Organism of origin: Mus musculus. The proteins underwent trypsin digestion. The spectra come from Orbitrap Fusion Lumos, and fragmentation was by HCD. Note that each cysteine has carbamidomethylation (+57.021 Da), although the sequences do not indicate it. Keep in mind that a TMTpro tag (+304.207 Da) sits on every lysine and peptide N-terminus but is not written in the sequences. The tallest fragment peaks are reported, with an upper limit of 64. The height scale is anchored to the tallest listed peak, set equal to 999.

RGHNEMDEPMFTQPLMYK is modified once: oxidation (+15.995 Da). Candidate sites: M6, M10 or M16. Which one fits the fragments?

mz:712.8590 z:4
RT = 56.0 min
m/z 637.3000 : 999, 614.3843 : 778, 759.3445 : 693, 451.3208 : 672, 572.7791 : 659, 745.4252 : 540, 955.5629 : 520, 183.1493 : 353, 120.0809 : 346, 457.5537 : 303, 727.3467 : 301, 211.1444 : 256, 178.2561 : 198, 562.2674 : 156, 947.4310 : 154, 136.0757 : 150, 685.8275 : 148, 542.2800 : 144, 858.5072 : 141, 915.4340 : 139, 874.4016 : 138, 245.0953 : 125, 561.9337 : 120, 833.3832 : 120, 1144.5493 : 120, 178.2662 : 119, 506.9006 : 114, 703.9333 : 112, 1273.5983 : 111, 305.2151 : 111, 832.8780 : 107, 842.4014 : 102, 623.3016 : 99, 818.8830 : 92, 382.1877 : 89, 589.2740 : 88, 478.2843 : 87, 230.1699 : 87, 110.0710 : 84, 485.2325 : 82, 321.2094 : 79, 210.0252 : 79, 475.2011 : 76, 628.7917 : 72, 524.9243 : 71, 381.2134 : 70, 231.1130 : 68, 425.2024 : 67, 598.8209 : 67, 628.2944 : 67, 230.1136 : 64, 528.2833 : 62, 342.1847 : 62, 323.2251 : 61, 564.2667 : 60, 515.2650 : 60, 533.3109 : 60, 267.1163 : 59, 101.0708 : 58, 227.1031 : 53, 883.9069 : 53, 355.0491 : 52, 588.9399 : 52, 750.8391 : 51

The site that agrees with b9 3+ at 457.5537, b7 2+ at 572.7791 and b8 2+ at 637.3000 is M10 and not M6. The assignment to M10 agrees with y3 at 745.4252, b10 2+ at 759.3445 and y5 at 955.5629, while the assignment to M16 does not. Modified at M10: RGHNEMDEPM[Oxidation]FTQPLMYK.

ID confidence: almost certain, 99%
Peak labels: 637.3000 is b8 2+, 614.3843 is y2, 759.3445 is b10 2+, 451.3208 is y1, 572.7791 is b7 2+, 745.4252 is y3, 955.5629 is y5, 183.1493 is internal PL-CO, 120.0809 is imm F, 457.5537 is b9 3+, 211.1444 is internal PL, 947.4310 is b13 2+, 136.0757 is imm Y, 685.8275 is b9 2+, 858.5072 is y4, 874.4016 is b12-H2O 2+, 245.0953 is internal PM[Oxidation], 833.3832 is b11 2+ isotope, 1144.5493 is b7, 1273.5983 is b8, 305.2151 is intact tag, 832.8780 is b11 2+, 382.1877 is b7 3+, 589.2740 is b12 3+, 478.2843 is y5 2+, 110.0710 is imm H, 628.7917 is b8-NH3 2+, 425.2024 is b8 3+, 628.2944 is b8-H2O 2+, 230.1136 is internal TQ, 342.1847 is internal PLM, 564.2667 is b7-NH3 2+, 515.2650 is b6 2+, 101.0708 is imm Q, 227.1031 is internal EP